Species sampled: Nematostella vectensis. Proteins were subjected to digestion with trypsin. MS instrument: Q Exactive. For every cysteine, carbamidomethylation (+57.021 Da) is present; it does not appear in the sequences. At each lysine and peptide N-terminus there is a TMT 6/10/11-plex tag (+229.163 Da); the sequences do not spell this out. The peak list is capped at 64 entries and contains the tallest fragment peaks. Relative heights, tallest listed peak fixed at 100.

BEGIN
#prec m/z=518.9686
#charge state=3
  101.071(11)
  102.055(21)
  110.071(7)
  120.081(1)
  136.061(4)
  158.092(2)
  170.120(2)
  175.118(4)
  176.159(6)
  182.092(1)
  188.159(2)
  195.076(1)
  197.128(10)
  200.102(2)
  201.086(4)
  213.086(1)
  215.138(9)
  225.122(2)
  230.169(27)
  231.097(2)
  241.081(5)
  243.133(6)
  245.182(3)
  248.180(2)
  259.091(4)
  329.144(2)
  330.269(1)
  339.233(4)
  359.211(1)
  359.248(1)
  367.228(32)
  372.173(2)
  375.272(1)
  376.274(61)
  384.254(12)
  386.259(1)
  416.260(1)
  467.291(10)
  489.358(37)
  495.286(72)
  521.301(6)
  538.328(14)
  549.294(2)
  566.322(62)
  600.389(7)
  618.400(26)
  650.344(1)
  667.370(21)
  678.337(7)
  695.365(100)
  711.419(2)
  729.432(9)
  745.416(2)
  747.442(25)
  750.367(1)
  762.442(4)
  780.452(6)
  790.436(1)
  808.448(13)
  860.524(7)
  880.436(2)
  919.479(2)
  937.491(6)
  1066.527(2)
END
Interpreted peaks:
* 376.274 = y1 +K
* 489.358 = y2 +L
* 245.182 = y2^2
* 618.400 = y3 +E
* 747.442 = y4 +E
* 860.524 = y5 +I
* 367.228 = b1 +H
* 495.286 = b2 +Q
* 566.322 = b3 +A
* 695.365 = b4 +E
* 808.448 = b5 +I
* 937.491 = b6 +E
* 1066.527 = b7 +E
* 359.248 = y1-17
* 600.389 = y3-18
* 729.432 = y4-18
* 549.294 = b3-17
* 678.337 = b4-17
* 790.436 = b5-18
* 919.479 = b6-18
* 339.233 = a1
* 467.291 = a2
* 538.328 = a3
* 667.370 = a4
* 780.452 = a5
* 200.102 = internal QA
* 201.086 = internal AE
* 215.138 = internal EI-28
* 225.122 = internal EI-18
* 231.097 = internal EE-28
* 241.081 = internal EE-18
* 243.133 = internal EI
* 259.091 = internal EE
* 329.144 = internal QAE
* 372.173 = internal EIE
* 101.071 = imm Q
* 102.055 = imm E
* 110.071 = imm H
* 230.169 = whole tag
Sequence: HQAEIEELK (0.99)
Backbone bonds with an ion: 8 of 8
Source protein: Structural maintenance of chromosomes protein (NEMVEDRAFT_v1g237840, A7RFF3)